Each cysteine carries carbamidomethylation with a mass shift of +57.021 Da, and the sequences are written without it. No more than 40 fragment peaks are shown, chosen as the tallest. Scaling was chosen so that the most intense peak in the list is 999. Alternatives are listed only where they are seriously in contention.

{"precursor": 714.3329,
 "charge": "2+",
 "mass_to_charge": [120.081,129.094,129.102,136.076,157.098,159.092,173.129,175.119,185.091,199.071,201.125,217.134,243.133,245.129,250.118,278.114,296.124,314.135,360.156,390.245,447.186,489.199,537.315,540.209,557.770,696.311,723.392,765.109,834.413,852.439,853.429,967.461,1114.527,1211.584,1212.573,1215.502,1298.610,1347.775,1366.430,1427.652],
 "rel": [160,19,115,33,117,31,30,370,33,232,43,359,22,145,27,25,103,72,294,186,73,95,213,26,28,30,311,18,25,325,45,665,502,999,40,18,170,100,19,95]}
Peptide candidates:
1) (ac)-SSPFDEWFSKR [0.99]
Molecular formula: C66H90N16O20; Explained intensity: 90%; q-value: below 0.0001; Protein match: Heat shock protein Hsp20 (hsp20-4, A0A060HNB5); Location: 2-12; Species: Nitrososphaera viennensis; Residues whose order the peaks leave open: S9-K10
Labelled peaks: imm. F = 120.08 | internal SP-CO = 157.10 | imm. W = 159.09 | y1 = 175.12 | internal SP = 185.09 | b2-H2O = 199.07 | internal PF-CO = 217.13 | internal PF = 245.13 | b3-H2O = 296.12 | b3 = 314.14 | internal PFD = 360.16 | y3 = 390.25 | internal SPFD = 447.19 | internal PFDE = 489.20 | y4 = 537.32 | y8 2+ = 557.77 | y5 = 723.39 | y6 = 852.44 | y7 = 967.46 | y8 = 1114.53 | y9 = 1211.58 | y10 = 1298.61 | prec = 1427.65

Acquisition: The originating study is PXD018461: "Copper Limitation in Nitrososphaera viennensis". Species of origin: Nitrososphaera viennensis EN76. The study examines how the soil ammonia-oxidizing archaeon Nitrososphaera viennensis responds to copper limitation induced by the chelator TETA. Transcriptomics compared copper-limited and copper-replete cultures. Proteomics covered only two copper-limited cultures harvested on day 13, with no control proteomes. Experimental condition: strain: EN76; material: cells; treatment: copper limitation (TETA chelator); time: 13 days; extract: TRIzol protein extract. Cleavage enzyme: trypsin. Recorded on Q Exactive Plus. The peak lists were processed by MaxQuant, which moves fragments of known charge to their 1+ m/z.